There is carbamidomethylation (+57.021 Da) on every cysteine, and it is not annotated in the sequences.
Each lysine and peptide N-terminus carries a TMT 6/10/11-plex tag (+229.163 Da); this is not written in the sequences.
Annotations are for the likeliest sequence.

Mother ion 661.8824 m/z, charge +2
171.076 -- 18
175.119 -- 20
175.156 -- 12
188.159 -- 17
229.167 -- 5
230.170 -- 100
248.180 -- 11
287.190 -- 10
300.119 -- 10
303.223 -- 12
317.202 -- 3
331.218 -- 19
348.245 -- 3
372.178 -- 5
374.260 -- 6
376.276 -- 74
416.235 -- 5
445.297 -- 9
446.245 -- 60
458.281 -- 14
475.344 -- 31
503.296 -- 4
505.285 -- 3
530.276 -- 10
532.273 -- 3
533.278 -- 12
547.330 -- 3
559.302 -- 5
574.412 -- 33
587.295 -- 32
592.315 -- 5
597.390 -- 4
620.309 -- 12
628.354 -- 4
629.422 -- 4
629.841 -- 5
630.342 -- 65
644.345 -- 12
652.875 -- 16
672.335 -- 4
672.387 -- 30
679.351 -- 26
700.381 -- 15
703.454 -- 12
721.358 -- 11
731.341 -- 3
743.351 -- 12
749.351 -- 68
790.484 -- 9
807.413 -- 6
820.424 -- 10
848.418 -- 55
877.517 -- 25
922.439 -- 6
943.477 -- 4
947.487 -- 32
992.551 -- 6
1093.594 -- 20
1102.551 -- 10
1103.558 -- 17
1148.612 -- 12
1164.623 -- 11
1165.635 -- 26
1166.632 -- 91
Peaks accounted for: y1 +K = 376.276 | y2 +V = 475.344 | y3 +V = 574.412 | y4 +E = 703.454 | y5 +S = 790.484 | y6 +S = 877.517 | y7 +D = 992.551 | b1 +T = 331.218 | b2 +D = 446.245 | b3 +S = 533.278 | b4 +S = 620.309 | b5 +E = 749.351 | b6 +V = 848.418 | b7 +V = 947.487 | b5-H2O = 731.341 | a1 = 303.223 | a3 = 505.285 | a4 = 592.315 | a5 = 721.358 | a6 = 820.424 | prec-H2O 2+ = 652.875 | tag ion = 230.170
Assignment: TDSSEVVK
Posterior probability: 99%
Lower-ranked matches: none close
Molecular formula: C51[13C]8H101N11[15N]2O20
Monoisotopic mass: 1321.7495 Da
Precursor mass error: +0.6 ppm
Matched intensity: 51%
Backbone bonds with an ion: 7 of 7
Protein match: E3 ubiquitin-protein ligase UHRF2 (UHRF2, Q96PU4)
Species: Homo sapiens

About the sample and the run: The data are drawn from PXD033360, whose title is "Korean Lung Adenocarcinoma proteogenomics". Sample source (organism): Homo sapiens. Experimental condition: material: lung tissue; clinical group: never-smoker lung adenocarcinoma without EGFR or ALK alteration; extract: tryptic peptides, high-pH reversed-phase fraction, global proteome; fraction: 24. Enzymatic digestion was performed using trypsin. Acquired on Q Exactive with HCD.